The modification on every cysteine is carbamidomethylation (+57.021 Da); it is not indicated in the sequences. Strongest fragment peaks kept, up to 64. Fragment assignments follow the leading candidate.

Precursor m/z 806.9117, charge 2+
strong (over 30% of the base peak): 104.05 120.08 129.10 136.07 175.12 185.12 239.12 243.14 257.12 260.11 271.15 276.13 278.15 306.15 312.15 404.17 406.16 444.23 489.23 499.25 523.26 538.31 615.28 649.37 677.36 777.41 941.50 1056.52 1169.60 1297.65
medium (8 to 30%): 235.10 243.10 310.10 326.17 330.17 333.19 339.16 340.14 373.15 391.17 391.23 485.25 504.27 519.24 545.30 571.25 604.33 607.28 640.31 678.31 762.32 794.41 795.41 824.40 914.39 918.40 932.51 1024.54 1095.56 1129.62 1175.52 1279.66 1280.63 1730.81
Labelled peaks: 278.15 is y(2) +MK, 391.23 is y(3) +L, 538.31 is y(4) +F, 794.41 is y(6) +QQ, 941.50 is y(7) +F, 1056.52 is y(8) +D, 1169.60 is y(9) +L, 1297.65 is y(10) +Q, 444.23 is b(4), 129.10 is y(1)-H2O, 777.41 is y(6)-NH3, 1279.66 is y(10)-H2O, 1280.63 is y(10)-NH3, 104.05 is imm. M, 120.08 is imm. F
Best hit: ALMQLDFQQFLMK, 0.99
Share of listed intensity explained: 30%
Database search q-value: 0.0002
Protein: Syndetin (Vps50, Q8CI71)
Location: 875-887
Organism: Mus musculus
Neutral mass: 1611.809 Da
Order not shown by the fragments: A1-M3, M12-K13

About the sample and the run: The sample is from Mus musculus. The study seeks interaction partners of the testis serine protease PRSS37. GFP immunoprecipitations from testis lysates of PRSS37-EGFP knock-in heterozygous mice (three) were compared with those from pAcr-EGFP transgenic mice (three), which served as negative controls for nonspecific binding to anti-GFP beads. The sample: material: testis; genotype: PRSS37-EGFP knock-in heterozygous; extract: anti-GFP immunoprecipitation. Proteins were subjected to digestion with trypsin. Measured on TripleTOF 5600.